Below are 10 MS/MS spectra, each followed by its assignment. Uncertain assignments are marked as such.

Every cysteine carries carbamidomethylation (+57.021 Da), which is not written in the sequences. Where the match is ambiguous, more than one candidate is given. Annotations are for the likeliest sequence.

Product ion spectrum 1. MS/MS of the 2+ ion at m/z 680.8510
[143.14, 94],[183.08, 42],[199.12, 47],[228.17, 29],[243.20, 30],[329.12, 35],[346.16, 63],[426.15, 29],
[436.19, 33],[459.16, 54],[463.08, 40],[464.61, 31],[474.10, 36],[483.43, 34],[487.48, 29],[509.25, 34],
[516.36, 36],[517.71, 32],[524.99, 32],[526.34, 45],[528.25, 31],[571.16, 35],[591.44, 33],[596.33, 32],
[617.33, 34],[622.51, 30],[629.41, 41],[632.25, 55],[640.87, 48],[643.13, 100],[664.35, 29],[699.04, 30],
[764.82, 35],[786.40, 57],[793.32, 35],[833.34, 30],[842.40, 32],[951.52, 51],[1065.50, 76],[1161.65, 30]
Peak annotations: -
Sequences that fit: not identified
Observed mass: 1359.687 Da

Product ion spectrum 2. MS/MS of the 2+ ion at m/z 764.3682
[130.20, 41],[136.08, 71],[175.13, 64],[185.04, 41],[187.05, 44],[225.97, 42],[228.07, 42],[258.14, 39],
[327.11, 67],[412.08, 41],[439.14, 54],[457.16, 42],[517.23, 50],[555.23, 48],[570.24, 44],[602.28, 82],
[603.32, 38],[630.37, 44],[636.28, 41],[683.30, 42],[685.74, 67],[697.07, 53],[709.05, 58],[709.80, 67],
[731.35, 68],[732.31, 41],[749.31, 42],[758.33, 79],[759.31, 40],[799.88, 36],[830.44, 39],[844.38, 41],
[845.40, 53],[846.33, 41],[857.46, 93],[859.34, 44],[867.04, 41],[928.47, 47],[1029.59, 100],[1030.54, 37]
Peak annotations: 439.14 (y3+), 602.28 (y4+), 731.35 (y5+), 844.38 (y6+), 228.07 (b2+), 457.16 (b4+), 136.08 (imm(Y)), 603.32 (y4+ isotope), 732.31 (y5+ isotope)
Sequences that fit:
* INNDNLIEYYEK, 90%
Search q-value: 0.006
Protein match: Uncharacterized protein (Tery_1239, Q116I5)
Position in protein: 38-49
Observed mass: 1526.722 Da

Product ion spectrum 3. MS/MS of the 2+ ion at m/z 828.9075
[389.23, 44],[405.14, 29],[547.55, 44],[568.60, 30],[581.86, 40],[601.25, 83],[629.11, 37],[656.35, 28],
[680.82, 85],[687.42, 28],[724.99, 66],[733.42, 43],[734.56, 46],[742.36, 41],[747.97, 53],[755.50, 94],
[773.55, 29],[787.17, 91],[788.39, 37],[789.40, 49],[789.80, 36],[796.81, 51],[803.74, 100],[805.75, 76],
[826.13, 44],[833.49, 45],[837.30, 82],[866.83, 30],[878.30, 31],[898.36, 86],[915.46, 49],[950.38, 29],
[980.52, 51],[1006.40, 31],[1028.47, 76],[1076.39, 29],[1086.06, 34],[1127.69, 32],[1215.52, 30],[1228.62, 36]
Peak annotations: -
Sequences that fit: no peptide assigned
Observed mass: 1655.800 Da

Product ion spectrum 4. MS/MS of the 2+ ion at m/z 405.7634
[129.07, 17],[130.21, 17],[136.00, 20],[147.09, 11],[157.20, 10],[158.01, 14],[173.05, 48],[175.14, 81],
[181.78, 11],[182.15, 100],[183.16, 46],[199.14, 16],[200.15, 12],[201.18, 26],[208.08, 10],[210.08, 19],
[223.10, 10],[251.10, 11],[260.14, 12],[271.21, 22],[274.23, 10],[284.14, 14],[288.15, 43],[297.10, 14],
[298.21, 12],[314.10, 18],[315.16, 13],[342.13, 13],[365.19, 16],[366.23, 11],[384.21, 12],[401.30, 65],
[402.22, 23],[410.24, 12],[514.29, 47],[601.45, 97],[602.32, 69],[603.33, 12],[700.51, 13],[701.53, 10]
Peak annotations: -
Sequences that fit: unassigned
Observed mass: 809.512 Da

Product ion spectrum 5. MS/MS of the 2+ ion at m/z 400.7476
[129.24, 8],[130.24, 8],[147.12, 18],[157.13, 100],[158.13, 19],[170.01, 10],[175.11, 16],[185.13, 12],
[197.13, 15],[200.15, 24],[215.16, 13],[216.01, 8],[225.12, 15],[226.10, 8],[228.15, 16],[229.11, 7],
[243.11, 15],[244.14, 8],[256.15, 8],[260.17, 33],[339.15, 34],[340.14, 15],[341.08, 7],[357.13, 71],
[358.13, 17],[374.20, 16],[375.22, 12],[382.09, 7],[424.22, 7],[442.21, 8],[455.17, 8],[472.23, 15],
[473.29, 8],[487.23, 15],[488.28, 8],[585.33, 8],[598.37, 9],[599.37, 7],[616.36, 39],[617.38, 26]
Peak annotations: 147.12 (y1+), 260.17 (y2+), 374.20 (y3+), 487.23 (y4+), 616.36 (y5+), 185.13 (b2+), 243.11 (y2-NH3+), 598.37 (y5-H2O+), 157.13 (a2+)
Sequences that fit:
* AIEINIK, 90%
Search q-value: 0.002
Protein match: Anti-sigma factor antagonist (Tery_5017, Q10UZ5)
Position in protein: 2-8
Observed mass: 799.481 Da

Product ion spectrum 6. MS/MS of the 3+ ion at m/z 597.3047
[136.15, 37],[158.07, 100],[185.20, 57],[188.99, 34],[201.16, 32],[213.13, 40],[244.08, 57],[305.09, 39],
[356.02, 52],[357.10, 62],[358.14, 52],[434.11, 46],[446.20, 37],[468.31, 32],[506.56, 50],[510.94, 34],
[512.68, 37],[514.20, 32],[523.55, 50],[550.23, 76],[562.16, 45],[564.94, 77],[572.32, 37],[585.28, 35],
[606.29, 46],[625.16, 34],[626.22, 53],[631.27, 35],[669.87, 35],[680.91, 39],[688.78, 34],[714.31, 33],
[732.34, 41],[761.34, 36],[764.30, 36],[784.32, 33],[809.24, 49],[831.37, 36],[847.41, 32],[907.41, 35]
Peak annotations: -
Sequences that fit: not identified
Observed mass: 1788.892 Da

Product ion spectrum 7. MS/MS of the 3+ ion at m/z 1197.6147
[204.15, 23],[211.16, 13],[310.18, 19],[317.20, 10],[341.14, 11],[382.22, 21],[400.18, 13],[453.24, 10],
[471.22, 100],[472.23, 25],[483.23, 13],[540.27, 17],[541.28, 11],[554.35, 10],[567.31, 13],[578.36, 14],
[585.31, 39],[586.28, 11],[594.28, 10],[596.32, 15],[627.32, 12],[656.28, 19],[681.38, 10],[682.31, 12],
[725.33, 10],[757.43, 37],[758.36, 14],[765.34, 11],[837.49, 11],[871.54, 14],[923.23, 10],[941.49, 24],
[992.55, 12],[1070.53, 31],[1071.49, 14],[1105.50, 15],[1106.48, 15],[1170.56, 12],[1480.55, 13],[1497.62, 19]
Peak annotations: -
Sequences that fit: no peptide assigned
Observed mass: 3589.822 Da

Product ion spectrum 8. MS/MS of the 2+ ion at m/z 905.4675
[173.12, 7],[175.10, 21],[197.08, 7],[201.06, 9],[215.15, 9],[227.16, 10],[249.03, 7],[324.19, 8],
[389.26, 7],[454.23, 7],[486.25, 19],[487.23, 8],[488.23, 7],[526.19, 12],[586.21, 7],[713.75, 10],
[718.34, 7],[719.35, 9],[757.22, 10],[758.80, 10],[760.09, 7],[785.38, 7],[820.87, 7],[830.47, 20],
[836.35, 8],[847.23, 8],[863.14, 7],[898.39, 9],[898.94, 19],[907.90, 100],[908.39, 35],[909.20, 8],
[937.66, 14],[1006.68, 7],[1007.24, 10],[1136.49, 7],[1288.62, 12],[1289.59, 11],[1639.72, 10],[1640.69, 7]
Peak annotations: -
Sequences that fit: none found
Observed mass: 1808.920 Da

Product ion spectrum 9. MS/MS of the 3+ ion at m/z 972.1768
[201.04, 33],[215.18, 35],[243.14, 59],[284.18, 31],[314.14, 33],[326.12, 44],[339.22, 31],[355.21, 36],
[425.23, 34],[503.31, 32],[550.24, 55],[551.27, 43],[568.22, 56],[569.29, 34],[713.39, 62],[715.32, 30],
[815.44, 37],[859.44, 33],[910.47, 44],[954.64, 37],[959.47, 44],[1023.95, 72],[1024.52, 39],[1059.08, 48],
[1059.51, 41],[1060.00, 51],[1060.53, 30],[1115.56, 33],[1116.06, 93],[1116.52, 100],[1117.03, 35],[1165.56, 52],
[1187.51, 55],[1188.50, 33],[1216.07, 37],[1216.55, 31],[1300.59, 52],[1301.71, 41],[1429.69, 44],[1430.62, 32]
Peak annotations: -
Sequences that fit: unknown
Observed mass: 2913.509 Da

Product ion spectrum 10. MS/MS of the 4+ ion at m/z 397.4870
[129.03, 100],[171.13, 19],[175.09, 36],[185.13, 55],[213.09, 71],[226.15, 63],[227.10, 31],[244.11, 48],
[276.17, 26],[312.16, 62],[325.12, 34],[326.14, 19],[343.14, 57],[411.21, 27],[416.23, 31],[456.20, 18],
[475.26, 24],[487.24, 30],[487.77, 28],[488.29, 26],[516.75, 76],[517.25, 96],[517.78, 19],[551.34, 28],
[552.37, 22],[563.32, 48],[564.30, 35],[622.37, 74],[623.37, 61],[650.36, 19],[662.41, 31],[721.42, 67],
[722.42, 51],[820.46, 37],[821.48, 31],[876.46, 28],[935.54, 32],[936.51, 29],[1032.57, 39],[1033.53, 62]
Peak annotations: -
Sequences that fit: unknown
Observed mass: 1585.919 Da

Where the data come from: The biological source of the sample is Trichodesmium erythraeum IMS101. Recorded for this sample: strain: IMS101. The digesting enzyme was trypsin. Run on Orbitrap Fusion. The fragment scans are low resolution (about ±0.5 m/z).